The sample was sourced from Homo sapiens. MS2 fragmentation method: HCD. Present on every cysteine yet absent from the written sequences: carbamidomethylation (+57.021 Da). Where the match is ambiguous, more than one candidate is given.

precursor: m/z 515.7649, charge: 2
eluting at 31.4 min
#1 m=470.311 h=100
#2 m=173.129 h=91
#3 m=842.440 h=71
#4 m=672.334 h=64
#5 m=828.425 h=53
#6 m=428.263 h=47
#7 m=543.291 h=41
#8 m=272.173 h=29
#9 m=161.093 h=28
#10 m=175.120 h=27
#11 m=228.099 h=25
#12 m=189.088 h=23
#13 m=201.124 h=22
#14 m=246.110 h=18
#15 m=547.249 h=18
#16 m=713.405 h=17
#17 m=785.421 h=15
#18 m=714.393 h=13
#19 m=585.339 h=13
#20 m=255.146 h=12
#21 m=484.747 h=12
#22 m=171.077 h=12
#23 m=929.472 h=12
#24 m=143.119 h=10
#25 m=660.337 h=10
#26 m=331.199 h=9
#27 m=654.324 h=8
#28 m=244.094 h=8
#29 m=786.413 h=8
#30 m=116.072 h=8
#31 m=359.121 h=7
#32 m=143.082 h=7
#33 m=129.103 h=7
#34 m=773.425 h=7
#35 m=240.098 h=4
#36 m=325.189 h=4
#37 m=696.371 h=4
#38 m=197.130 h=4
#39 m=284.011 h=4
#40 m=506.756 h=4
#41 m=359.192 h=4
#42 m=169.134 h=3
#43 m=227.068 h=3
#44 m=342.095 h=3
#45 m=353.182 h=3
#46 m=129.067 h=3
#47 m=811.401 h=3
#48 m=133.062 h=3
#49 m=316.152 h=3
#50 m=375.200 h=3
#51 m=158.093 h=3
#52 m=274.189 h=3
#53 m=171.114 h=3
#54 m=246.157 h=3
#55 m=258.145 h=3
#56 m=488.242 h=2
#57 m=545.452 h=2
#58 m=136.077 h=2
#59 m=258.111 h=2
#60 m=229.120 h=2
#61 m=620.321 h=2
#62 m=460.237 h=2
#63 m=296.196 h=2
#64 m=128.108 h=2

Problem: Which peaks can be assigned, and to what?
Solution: 175.120 is y1 +R; 272.173 is y2 +P; 428.263 is y4 +GV; 543.291 is y5 +D; 672.334 is y6 +E; 785.421 is y7 +L; 842.440 is y8 +G; 929.472 is y9 +S; 189.088 is b2 +TS; 246.110 is b3 +G; 359.192 is b4 +L; 488.242 is b5 +E; 158.093 is y1-17; 255.146 is y2-17; 654.324 is y6-18; 171.077 is b2-18; 228.099 is b3-18; 161.093 is a2; 331.199 is a4; 506.756 is parent-18(2+); 143.119 is GL-28 internal; 169.134 is VP-28 internal; 171.114 is GL internal; 197.130 is VP internal; 258.145 is SGL internal

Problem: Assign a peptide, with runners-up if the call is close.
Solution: TSGLEDGVPR
How sure: 99%

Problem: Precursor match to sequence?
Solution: Theoretical m/z 515.7618; mass error +6.0 ppm.

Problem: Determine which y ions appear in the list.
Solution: y1, y2, y4, y5, y6, y7, y8 and y9.

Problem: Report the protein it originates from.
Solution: Intraflagellar transport protein 57 homolog (IFT57, Q9NWB7), residues 10 to 19.

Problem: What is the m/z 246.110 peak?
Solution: Peak m/z 246.110 -> b3: the first 3 residues (TSG), charge 1+.